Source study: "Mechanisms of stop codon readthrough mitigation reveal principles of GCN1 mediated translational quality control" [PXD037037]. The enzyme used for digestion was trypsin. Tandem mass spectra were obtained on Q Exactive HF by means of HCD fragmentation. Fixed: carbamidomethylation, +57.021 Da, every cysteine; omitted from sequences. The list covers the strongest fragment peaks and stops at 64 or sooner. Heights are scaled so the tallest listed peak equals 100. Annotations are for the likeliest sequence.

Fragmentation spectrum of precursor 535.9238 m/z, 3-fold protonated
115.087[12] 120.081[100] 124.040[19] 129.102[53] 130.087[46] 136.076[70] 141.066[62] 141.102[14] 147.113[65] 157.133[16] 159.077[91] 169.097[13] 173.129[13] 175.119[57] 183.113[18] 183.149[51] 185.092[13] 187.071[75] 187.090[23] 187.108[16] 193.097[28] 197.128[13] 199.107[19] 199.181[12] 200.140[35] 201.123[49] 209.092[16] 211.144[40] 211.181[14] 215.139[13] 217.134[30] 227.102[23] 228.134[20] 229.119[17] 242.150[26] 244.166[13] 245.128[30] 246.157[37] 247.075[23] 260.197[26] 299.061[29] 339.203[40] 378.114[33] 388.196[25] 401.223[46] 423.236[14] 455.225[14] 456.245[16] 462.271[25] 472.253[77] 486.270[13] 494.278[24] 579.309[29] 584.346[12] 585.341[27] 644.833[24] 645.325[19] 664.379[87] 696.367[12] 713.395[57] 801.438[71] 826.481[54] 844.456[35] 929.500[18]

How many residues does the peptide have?
14 residues.

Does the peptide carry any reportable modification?
No modifications to list.

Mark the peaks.
120.081 (imm. F), 159.077 (a2), 175.119 (y1), 187.071 (b2), 242.150 (int(GLA)), 378.114 (int(MMD)), 401.223 (y7++), 423.236 (y3), 456.245 (y8-H2O++), 494.278 (y4), 579.309 (y10++), 644.833 (y11++), 664.379 (y6), 801.438 (y7), 929.500 (y8)

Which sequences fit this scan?
GEMMDLQHGLAFTR (prob. 99%)
Probable co-eluting peptide: FPLQIPEAR [z=2] - 245.128 (b2), 246.157 (y2), 472.253 (y4), 486.270 (b4), 585.341 (y5), 713.395 (y6), 826.481 (y7)